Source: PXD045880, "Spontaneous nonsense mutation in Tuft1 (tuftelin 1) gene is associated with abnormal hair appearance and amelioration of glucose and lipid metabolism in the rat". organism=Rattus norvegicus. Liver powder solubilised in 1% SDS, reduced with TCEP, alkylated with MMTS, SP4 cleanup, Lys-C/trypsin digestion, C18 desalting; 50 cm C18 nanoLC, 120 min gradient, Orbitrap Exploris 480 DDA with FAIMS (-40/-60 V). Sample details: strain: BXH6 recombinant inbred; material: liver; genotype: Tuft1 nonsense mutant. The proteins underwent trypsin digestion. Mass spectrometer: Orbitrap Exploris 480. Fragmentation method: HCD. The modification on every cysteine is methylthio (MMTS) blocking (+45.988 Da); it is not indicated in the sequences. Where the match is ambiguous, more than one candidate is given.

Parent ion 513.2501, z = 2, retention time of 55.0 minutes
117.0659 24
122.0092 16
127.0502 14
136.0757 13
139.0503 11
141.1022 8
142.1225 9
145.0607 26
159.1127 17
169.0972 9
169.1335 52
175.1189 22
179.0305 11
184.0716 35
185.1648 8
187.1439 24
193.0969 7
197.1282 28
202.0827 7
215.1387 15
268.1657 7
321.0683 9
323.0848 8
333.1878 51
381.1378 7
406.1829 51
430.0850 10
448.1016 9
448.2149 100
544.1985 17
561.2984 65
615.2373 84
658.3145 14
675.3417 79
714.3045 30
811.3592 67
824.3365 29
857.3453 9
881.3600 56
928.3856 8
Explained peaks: y5 615.2373, y7 811.3592, y7 2+ 406.1829, y6 714.3045, b2-H2O 197.1282, a2 187.1439, y1 175.1189, y4 544.1985, b2 215.1387, imm(Y) 136.0757, internal-PVA 268.1657, y3 381.1378
Possible peptides:
* LTPVAYGCR - 99%
Formula: C44H72N12O12S2; Intensity explained: 34%; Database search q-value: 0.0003; Precursor neutral mass: 1024.486 Da